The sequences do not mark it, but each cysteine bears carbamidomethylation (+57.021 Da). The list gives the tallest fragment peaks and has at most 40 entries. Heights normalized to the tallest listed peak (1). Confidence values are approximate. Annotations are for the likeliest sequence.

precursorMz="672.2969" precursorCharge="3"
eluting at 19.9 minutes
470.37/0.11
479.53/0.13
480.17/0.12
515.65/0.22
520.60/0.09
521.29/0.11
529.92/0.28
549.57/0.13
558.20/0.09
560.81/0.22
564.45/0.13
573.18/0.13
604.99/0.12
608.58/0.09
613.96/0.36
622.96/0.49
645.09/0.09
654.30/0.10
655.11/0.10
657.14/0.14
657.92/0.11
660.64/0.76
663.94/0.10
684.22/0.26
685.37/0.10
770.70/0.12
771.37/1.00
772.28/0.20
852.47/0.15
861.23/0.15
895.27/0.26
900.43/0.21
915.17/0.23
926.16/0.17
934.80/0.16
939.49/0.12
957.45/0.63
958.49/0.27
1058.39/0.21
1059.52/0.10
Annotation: 480.17: y4, 684.22: y6 +GM[Oxidation], 771.37: y7 +S, 900.43: y8 +E, 957.45: y9 +G, 479.53: y9++, 560.81: y10++ +Y, 915.17: y17++, 895.27: b9, 1058.39: b10 +Y, 529.92: b10++, 558.20: b11++ +G, 622.96: b12++ +E, 861.23: b17++, 934.80: b18++ +F, 613.96: b12-H2O++, 852.47: b17-H2O++, 685.37: y6 M+1, 772.28: y7 M+1, 1059.52: b10 M+1
Candidates, best first:
- VSAVHTEGNYGESGM[Oxidation]DAFK	99%
Chemical formula: C85H127N23O32S; Theoretical neutral mass: 2013.8738 Da; Share of listed intensity explained: 63%; Cleavages seen: 9 of 18; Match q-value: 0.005; Neutral mass: 2013.869 Da; Cleavage: one end was not made by the enzyme

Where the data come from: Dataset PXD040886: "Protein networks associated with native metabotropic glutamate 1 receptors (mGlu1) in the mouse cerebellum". The sample analysed here came from Mus musculus. Proteolysis: trypsin. Instrument used: LTQ Orbitrap. Fragmentation used: CID. MS2 resolution: low (0.5 m/z tolerance).